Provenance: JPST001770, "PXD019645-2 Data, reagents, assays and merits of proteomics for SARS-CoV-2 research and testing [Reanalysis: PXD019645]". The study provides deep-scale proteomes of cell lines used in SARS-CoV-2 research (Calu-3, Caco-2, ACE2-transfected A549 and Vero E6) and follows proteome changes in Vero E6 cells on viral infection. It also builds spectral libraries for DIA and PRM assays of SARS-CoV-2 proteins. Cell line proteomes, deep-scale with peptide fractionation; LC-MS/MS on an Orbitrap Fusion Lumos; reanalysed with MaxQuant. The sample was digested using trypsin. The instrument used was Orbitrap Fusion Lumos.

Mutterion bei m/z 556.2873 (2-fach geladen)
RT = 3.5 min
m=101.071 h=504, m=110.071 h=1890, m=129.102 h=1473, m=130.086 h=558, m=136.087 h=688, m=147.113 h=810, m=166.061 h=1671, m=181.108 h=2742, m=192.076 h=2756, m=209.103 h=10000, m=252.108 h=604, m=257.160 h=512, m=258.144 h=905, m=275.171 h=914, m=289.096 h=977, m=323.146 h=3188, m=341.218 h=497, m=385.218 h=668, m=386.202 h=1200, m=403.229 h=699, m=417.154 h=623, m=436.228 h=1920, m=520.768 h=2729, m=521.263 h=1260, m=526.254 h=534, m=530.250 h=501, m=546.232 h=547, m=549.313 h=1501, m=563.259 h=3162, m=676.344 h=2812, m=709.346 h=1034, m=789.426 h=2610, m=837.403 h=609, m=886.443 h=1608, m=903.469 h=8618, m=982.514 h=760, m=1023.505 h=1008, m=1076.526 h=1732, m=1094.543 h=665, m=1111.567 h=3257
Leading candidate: AHNLLC(cam)QQK
Confidence: confident
Modified residues: carbamidomethylation on C6
Molecular formula: C46H78N16O14S
Monoisotopic mass: 1110.5604 Da
Bond coverage: 8 of 8
Measured neutral mass: 1110.560 Da
Stretches of unproven order: none
Labelled peaks:
101.071 → imm. Q
110.071 → imm. H
129.102 → y1-H2O
130.086 → y1-NH3
147.113 → y1
181.108 → a2
209.103 → b2
252.108 → int HN
257.160 → y2-H2O
258.144 → y2-NH3
275.171 → y2
289.096 → int C(cam)Q
323.146 → b3
341.218 → int NLL
385.218 → y3-H2O
386.202 → y3-NH3
403.229 → y3
417.154 → int C(cam)QQ
436.228 → b4
520.768 → y8++
546.232 → y4-NH3
549.313 → b5
563.259 → y4
676.344 → y5
709.346 → b6
789.426 → y6
837.403 → b7
886.443 → y7-NH3
903.469 → y7
1023.505 → y8-NH3
1111.567 → p